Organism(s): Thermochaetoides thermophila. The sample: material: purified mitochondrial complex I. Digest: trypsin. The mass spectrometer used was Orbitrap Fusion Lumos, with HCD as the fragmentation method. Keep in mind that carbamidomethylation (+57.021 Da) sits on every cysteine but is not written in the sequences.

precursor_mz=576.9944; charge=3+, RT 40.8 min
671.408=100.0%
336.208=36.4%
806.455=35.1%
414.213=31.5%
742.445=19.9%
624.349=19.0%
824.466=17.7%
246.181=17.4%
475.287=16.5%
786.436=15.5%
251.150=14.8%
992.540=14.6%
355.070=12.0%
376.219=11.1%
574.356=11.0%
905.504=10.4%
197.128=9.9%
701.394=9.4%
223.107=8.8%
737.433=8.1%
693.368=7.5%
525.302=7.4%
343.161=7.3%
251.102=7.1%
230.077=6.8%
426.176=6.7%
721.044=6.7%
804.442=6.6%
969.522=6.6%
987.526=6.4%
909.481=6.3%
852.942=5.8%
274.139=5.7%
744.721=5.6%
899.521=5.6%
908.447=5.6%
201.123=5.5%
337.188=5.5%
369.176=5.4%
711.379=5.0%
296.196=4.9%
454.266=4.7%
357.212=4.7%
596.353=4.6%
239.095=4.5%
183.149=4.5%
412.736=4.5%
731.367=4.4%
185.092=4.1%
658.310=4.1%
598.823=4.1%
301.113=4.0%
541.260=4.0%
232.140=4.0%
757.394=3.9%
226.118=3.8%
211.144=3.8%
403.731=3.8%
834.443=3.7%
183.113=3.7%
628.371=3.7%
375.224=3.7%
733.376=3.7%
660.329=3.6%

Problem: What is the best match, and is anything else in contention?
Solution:
1. IHYPLISYAPVVSAAK: confident

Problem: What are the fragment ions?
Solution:
376.219  y4
475.287  y5
574.356  y6
671.408  y7
336.208  y7^2
742.445  y8
905.504  y9
992.540  y10
251.150  b2
414.213  b3
624.349  b5
737.433  b6
824.466  b7
412.736  b7^2
987.526  b8
201.123  y2-NH3
806.455  b7-H2O
403.731  b7-H2O^2
969.522  b8-H2O
596.353  a5
183.149  internal PL-CO
197.128  internal PV
211.144  internal PL
223.107  internal SY-CO
251.102  internal SY
296.196  internal PVV
357.212  internal VVSA
454.266  internal PVVSA
525.302  internal PVVSAA